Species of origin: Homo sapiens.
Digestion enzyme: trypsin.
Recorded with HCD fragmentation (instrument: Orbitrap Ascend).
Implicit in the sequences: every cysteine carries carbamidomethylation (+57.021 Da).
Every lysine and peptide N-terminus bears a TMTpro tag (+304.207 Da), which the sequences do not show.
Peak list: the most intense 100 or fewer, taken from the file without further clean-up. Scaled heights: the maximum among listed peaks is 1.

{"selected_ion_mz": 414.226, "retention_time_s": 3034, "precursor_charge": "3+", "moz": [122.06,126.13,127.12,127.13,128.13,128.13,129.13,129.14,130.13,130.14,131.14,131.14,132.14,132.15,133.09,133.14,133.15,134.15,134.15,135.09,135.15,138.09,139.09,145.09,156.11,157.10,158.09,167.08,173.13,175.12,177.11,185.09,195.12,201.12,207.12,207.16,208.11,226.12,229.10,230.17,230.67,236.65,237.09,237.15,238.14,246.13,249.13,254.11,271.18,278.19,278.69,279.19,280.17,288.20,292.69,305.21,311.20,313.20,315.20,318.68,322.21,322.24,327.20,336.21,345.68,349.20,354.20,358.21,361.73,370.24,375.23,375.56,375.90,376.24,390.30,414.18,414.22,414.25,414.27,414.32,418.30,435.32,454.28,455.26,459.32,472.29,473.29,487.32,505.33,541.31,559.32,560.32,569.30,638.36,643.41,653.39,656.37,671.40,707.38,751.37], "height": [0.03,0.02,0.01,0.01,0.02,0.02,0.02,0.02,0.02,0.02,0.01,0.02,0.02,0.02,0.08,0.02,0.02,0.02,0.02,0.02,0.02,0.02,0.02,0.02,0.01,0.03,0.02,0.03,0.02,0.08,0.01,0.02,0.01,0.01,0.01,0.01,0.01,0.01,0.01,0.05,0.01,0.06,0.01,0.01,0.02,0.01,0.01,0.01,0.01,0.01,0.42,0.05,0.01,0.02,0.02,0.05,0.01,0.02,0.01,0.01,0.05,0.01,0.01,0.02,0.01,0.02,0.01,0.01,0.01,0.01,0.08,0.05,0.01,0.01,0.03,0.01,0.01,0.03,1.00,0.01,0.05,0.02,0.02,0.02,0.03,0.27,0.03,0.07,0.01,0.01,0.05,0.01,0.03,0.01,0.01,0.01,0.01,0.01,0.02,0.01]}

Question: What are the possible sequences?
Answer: LS[Phospho]PSPSLR - 99%

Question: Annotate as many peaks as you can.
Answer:
126.13,tag reporter
127.12,tag reporter
127.13,tag reporter
128.13,tag reporter
128.13,tag reporter
129.13,tag reporter
129.14,tag reporter
130.13,tag reporter
130.14,tag reporter
131.14,tag reporter
131.14,tag reporter
132.14,tag reporter
132.15,tag reporter
133.14,tag reporter
133.15,tag reporter
134.15,tag reporter
134.15,tag reporter
135.15,tag reporter
157.10,internal PS-CO
158.09,y1-NH3
167.08,internal PS-H2O
173.13,internal SL-CO
175.12,y1
185.09,internal PS
201.12,internal SL
236.65,y4++
237.15,y4++ 13C
271.18,y2-NH3
280.17,y5++
288.20,y2
305.21,intact tag
358.21,y3-NH3
375.23,y3
376.24,y3 13C
390.30,a1
418.30,b1
454.28,y4-H2O
455.26,y4-NH3
472.29,y4
473.29,y4 13C
487.32,b2-H3PO4
541.31,y5-H2O
559.32,y5
560.32,y5 13C
638.36,y6-H2O
656.37,y6
671.40,b4-H3PO4
751.37,b4-H2O

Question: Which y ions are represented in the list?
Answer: y1, y2, y3, y4, y5 and y6.

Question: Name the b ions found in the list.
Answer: b1.